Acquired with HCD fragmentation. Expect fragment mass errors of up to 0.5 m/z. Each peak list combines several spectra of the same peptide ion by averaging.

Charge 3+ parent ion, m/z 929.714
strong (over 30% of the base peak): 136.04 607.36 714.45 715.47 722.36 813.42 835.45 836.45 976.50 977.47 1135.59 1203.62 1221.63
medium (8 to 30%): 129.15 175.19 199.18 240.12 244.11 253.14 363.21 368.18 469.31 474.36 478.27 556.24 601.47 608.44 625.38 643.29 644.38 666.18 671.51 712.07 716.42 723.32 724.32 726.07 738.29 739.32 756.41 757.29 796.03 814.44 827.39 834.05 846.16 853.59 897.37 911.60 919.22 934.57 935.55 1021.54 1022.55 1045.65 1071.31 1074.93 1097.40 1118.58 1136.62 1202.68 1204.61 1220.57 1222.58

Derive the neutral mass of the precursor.
Multiplying (m/z − 1.00728) by 3 gives a neutral mass of 2786.120 Da.

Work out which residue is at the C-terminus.
Arginine (R).

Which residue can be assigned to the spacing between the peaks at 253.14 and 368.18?
The gap amounts to 115.04; the matching residue is aspartate (D) at residue mass 115.03.

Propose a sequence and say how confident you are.
1. DHDTSSLGYSC(cam)ADNENSVIDEDSTR (confidence 0.99)

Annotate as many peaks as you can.
- 136.04: imm Y
- 175.19: y1
- 253.14: b2
- 363.21: y3
- 368.18: b3
- 469.31: b4
- 478.27: y4
- 556.24: b5
- 607.36: y5
- 608.44: y5 isotope
- 625.38: b6-H2O
- 643.29: b6
- 722.36: y6
- 723.32: y6 isotope
- 738.29: b7-H2O or y13-H2O++
- 756.41: b7
- 757.29: b7 isotope
- 813.42: b8
- 814.44: b8 isotope
- 835.45: y7
- 836.45: y7 isotope
- 934.57: y8
- 935.55: y8 isotope
- 976.50: b9
- 977.47: b9 isotope
- 1021.54: y9
- 1022.55: y9 isotope
- 1118.58: y10-NH3
- 1135.59: y10
- 1136.62: y10 isotope

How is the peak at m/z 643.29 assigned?
Peak m/z 643.29 -> b6: the first 6 residues (DHDTSS), charge 1+.